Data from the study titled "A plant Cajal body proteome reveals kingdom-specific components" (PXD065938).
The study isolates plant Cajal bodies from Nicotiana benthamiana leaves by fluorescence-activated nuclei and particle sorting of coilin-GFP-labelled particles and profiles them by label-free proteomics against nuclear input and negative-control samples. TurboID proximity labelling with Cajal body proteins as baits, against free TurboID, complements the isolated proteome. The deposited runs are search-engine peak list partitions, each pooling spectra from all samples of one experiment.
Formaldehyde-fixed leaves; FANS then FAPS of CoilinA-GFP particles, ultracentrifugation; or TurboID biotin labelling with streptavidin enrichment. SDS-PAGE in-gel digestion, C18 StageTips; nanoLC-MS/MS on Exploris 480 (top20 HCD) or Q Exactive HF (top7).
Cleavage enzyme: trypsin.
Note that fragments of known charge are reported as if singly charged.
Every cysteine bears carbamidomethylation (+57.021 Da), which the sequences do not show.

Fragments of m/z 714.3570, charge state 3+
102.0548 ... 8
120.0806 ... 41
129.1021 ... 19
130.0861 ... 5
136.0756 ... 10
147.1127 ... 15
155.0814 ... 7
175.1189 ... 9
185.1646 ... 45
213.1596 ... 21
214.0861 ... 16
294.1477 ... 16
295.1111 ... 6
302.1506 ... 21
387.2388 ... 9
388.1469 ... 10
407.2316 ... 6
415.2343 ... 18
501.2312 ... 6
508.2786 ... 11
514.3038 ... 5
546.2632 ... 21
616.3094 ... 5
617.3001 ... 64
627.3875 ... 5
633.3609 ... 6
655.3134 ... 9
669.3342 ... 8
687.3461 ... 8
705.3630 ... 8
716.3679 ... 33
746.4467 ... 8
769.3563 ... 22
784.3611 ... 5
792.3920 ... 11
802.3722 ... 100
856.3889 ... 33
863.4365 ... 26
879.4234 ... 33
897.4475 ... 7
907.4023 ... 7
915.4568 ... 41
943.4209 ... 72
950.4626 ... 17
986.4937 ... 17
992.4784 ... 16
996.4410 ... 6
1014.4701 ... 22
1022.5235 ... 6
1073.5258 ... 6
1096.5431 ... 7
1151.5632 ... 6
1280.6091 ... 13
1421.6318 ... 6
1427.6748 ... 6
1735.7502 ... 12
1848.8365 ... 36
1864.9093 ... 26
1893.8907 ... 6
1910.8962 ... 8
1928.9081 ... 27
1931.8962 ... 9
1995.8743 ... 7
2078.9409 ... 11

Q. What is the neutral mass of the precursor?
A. 2140.049 Da, from (m/z − 1.00728) × 3.

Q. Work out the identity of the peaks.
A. immonium F at 120.0806 | y1-H2O at 129.1021 | y1-NH3 at 130.0861 | y1 at 147.1127 | a2 at 185.1646 | b2 at 213.1596 | y2 at 294.1477 | int PGF at 302.1506 | y3 at 407.2316 | int LPGF at 415.2343 | y4 at 508.2786 | b5 at 514.3038 | b6 at 627.3875 | y5 at 655.3134 | y6-CH4SO at 705.3630 | y6 at 769.3563 | y7-CH4SO at 792.3920 | y7 at 856.3889 | y8-CH4SO at 879.4234 | y8 at 943.4209 | y9-CH4SO at 950.4626 | y9-H2O at 996.4410 | y19-CH4SO at 1864.9093 | y19-H2O at 1910.8962 | y19 at 1928.9081

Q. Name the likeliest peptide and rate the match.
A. {"VLPGFLGGSADLASSNM[+15.9949]TLM[+15.9949]K": "very high, 99%"}

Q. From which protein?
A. transketolase (LOC104230044, A0A1U7WM95, Nicotiana sylvestris), residues 447 to 467; number of other genes with the same peptide: 2.

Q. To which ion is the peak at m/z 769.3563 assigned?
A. The ion at m/z 769.3563 is y6, corresponding to the last 6 residues (NMTLMK), charge 1+.

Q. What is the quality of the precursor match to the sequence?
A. Against the calculated m/z of 714.3588, the error is -2.5 ppm.

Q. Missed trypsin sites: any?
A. Missed cleavages: none.